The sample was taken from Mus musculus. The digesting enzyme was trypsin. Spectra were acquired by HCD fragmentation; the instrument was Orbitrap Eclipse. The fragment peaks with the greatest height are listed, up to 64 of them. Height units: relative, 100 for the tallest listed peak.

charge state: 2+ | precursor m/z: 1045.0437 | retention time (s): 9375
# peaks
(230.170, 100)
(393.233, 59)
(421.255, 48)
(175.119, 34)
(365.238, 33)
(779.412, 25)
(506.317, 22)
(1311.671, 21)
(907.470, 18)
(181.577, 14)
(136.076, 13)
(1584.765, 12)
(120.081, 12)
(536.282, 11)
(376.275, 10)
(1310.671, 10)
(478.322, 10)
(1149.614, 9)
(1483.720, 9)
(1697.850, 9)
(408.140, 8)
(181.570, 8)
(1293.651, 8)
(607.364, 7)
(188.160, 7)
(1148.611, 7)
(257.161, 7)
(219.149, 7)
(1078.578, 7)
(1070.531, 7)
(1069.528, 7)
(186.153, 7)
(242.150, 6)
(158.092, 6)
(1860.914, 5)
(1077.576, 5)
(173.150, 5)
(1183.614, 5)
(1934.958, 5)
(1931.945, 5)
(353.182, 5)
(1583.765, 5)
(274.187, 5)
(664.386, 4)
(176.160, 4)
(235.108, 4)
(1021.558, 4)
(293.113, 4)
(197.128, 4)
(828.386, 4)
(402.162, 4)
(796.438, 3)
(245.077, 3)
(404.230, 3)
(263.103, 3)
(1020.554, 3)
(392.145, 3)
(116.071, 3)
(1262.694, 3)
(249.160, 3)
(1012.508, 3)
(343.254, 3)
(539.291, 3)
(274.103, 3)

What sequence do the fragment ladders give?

Converting the precursor at m/z 1045.0437 (2+) to neutral mass gives 2088.073 Da.

From a start of water plus a proton (19.018), the y ions read from the C-terminal end:
y1 175.119: +156.101 = R
y2 274.187: +99.068 = V
y3 421.255: +147.068 = F
y4 536.282: +115.027 = D
y6 828.386: +292.104 = a gap that fits E + Y (order open)
y8 1012.508: +184.122 = a gap that fits A + L/I (order open)
y9 1069.528: +57.020 = G
y11 1310.671: +241.143 = a gap that fits L/I + Q (order open)
y? 1583.765: +273.094 = a gap that fits S + W (order open)
Mass difference, last y ion to MH+: 505.32 = a gap that fits L/I + Y, after taking off the terminal +229.16 (order open)

b ions, from the N-terminus, starting at a proton (1.007):
b1 393.233: +392.226 = Y with the terminal +229.16
b2 506.317: +113.084 = L/I
b3 607.364: +101.047 = T
b4 664.386: +57.022 = G
b5 779.412: +115.026 = D
b6 907.470: +128.058 = Q
b7 1020.554: +113.084 = L/I
b8 1077.576: +57.022 = G
b9 1148.611: +71.035 = A

Given the precursor mass, the b ion at 1148.611 and the y ion at 828.386 break bonds that are 113.09 apart: L/I

So far the sequence reads [TMT6plex]-YLTGDQLGAL(292.104 Da)DFVR, with masses in place of the unread parts. Leu and Ile weigh the same, so both are written L.

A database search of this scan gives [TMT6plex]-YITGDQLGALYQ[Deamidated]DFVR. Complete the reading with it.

292.104: YQ[Deamidated], 292.106 by calculation
Whole peptide: calculated 2088.073 Da, measured 2088.073.

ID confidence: 98%
Annotation: y1 175.119 | y2 274.187 | y3 421.255 | y4 536.282 | y6 828.386 | y8 1012.508 | y9 1069.528 | y11 1310.671 | y14 1583.765 | b1 393.233 | b2 506.317 | b3 607.364 | b4 664.386 | b5 779.412 | b6 907.470 | b7 1020.554 | b8 1077.576 | b9 1148.611 | y1-NH3 158.092 | y2-NH3 257.161 | y3-NH3 404.230 | y11-NH3 1293.651 | a1 365.238 | a2 478.322 | internal-DF-CO 235.108 | internal-QL 242.150 | internal-Q[Deamidated]D 245.077 | internal-DF 263.103 | internal-TGD 274.103 | internal-YQ[Deamidated] 293.113 | internal-Q[Deamidated]DF 392.145 | internal-TGDQ 402.162 | internal-YQ[Deamidated]D 408.140 | immonium F 120.081 | immonium Y 136.076 | tag ion 230.170 | b7 iso1 1021.558 | y9 iso1 1070.531 | b9 iso1 1149.614